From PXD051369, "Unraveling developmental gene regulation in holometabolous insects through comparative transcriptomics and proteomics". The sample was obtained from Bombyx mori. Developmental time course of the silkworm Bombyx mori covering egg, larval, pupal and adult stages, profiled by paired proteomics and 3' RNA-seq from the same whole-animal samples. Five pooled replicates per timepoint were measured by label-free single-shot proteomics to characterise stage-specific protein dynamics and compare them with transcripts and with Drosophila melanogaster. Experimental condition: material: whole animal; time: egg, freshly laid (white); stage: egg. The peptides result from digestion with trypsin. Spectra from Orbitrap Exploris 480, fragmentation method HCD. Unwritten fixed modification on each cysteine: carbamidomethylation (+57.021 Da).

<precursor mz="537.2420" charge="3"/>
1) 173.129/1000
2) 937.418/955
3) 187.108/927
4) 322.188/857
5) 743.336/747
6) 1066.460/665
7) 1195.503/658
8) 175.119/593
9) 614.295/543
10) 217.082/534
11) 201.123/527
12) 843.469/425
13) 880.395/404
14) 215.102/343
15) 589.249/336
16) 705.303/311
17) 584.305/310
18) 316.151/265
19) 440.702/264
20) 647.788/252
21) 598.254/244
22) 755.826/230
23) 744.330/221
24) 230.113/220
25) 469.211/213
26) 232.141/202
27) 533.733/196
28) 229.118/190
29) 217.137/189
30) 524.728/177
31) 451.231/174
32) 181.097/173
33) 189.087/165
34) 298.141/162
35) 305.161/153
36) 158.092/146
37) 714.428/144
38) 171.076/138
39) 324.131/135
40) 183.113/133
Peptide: VTDVEEGHEYEFR
P(correct): 99%
Other contenders: n/a
Calculated monoisotopic mass: 1608.7056 Da | Cleavages seen: 12 of 12 | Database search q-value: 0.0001 | Protein: Hemolin (A0A8R2M820) | Species: Bombyx mori | Stretches of unproven order: none
Annotation: 158.092 is y1-NH3, 173.129 is a2, 175.119 is y1, 183.113 is b2-H2O, 187.108 is int(DV-CO), 189.087 is int(TD-CO), 201.123 is b2, 215.102 is int(DV), 217.082 is int(TD), 229.118 is int(VE), 298.141 is b3-H2O, 305.161 is y2-NH3, 316.151 is b3, 322.188 is y2, 324.131 is int(EGH), 440.702 is y6^2, 451.231 is y3, 469.211 is y7^2, 524.728 is y8-H2O^2, 533.733 is y8^2, 589.249 is y9-H2O^2, 598.254 is y9^2, 614.295 is y4, 647.788 is y10^2, 705.303 is y11^2, 743.336 is y5, 755.826 is y12^2, 880.395 is y6, 937.418 is y7, 1066.460 is y8, 1195.503 is y9